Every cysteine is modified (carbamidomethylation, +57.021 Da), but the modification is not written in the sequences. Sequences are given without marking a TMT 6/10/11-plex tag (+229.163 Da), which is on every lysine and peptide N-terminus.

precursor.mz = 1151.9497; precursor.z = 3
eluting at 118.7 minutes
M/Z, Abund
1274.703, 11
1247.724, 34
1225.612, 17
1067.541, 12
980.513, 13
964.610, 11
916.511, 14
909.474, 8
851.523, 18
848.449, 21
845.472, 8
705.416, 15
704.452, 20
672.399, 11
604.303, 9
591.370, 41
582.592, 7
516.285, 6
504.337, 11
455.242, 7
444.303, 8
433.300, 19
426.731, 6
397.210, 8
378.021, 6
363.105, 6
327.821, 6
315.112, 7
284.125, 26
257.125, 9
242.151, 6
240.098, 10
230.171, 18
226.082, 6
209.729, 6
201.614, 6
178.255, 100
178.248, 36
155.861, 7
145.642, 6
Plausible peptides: {"LTFNM[Oxidation]GASGTLQQQIENGAPADLFISAGK": "90%"}
Formula: C146[13C]8H247N37[15N]2O48S
Intensity explained: 53%
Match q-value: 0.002
Fragment ions:
230.171  whole tag
284.125  int. PAD
397.210  int. PADL
433.300  y2
444.303  b2
504.337  y3
591.370  b3
704.452  y5
705.416  b4
845.472  b6-CH4SO
851.523  y6
909.474  b6
916.511  b7-CH4SO
964.610  y7
980.513  b7
1067.541  b8
1225.612  b10
1247.724  y10
1274.703  b11-CH4SO

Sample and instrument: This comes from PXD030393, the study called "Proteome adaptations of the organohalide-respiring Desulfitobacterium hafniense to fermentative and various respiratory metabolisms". organism=Desulfitobacterium hafniense DCB-2. Experimental condition: strain: DCB-2; material: cells; extract: OFF-Gel peptide fraction; fraction: 02. The enzyme used for digestion was trypsin. Run on Orbitrap Fusion Lumos, fragmented with HCD.